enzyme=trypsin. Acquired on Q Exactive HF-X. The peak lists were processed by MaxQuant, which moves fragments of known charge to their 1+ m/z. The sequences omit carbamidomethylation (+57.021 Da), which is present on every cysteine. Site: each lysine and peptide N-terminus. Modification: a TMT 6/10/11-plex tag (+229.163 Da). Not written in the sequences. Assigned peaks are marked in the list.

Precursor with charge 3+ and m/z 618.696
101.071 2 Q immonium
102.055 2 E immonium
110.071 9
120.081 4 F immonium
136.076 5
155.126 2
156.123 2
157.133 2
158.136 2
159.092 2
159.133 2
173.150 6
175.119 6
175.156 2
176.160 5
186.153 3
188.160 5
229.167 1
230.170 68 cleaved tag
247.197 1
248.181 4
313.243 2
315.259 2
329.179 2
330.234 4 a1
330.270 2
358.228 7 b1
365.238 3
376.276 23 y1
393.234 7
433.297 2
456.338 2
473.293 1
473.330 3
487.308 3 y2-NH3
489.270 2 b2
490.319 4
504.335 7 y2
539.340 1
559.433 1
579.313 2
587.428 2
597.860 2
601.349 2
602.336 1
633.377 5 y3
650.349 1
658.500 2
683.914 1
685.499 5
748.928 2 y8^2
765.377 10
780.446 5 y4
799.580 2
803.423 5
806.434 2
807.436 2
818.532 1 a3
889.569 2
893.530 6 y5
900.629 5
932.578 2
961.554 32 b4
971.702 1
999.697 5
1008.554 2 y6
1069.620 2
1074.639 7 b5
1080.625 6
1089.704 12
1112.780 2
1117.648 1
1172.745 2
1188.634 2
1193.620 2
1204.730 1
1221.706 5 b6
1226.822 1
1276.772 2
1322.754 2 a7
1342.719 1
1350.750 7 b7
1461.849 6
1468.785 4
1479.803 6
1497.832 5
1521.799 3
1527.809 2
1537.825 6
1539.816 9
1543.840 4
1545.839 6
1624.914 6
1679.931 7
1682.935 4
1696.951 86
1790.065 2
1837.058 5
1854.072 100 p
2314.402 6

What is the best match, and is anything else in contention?
QMKDLFEQK (0.99)

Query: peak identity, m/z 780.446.
m/z: 780.446 | Ion: y4 | Description: the last 4 residues (FEQK), charge 1+